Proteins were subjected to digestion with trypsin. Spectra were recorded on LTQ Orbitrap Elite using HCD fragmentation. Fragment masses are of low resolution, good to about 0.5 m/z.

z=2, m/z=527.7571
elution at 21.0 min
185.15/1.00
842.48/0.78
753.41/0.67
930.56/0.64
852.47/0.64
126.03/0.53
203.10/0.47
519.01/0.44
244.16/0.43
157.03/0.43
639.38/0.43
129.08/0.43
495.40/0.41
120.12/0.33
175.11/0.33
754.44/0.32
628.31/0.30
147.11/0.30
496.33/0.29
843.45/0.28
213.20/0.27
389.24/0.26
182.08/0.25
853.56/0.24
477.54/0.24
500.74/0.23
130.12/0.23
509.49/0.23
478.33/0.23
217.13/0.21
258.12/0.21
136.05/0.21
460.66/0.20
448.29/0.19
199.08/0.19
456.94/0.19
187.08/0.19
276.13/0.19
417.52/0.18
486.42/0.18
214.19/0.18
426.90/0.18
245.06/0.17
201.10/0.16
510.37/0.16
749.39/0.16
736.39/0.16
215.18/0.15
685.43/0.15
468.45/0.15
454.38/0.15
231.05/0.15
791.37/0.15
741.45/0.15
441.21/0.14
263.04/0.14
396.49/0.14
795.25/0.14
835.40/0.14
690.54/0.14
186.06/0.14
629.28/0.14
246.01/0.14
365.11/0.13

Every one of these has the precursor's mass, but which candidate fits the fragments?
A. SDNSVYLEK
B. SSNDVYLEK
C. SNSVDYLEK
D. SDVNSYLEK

Option D, SDVNSYLEK.

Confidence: secure, 99%
Ions assigned:
  147.11 y1
  276.13 y2
  389.24 y3
  639.38 y5
  753.41 y6
  852.47 y7
  426.90 y7^2
  203.10 b2
  129.08 y1-18
  258.12 y2-18
  736.39 y6-17
  835.40 y7-17
  185.15 b2-18
  175.11 a2
  519.01 precursor-18^2
  136.05 Imm-Y
  754.44 y6 M+1
  853.56 y7 M+1